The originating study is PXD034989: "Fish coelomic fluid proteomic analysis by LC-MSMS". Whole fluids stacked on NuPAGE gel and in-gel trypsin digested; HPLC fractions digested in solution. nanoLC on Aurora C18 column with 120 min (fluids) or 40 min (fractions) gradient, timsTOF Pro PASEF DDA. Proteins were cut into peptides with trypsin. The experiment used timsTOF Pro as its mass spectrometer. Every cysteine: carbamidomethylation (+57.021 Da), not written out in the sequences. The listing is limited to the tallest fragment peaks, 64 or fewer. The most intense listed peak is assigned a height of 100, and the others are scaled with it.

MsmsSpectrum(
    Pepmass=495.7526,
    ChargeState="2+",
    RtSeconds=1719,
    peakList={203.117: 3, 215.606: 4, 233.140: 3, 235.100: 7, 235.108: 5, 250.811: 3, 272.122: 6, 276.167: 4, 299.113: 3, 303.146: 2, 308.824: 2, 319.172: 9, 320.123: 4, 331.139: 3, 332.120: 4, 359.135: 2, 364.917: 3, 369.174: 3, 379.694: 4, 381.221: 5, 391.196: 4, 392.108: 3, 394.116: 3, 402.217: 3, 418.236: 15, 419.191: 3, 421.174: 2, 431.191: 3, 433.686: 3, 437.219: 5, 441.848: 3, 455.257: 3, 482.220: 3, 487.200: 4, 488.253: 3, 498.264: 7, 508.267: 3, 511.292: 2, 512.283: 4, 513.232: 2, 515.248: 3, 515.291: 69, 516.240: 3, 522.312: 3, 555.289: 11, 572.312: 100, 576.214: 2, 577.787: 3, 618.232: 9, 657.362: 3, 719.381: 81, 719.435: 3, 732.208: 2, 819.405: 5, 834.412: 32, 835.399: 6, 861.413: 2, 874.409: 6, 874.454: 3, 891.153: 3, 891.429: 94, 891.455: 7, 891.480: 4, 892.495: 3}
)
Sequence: VGDFGPVSGR
Estimated probability: 0.99
Modifications: none
Precursor mass error: -2.4 ppm
Explained intensity: 72%
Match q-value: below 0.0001
Observed mass: 989.491 Da
Stretches of unproven order: S8-R10
Ions assigned: [(319.172, "y3"), (418.236, "y4"), (515.291, "y5"), (572.312, "y6"), (719.381, "y7"), (834.412, "y8"), (891.429, "y9"), (272.122, "b3"), (419.191, "b4"), (498.264, "y5-NH3"), (555.289, "y6-NH3"), (874.409, "y9-NH3"), (391.196, "a4"), (320.123, "internal GDF")]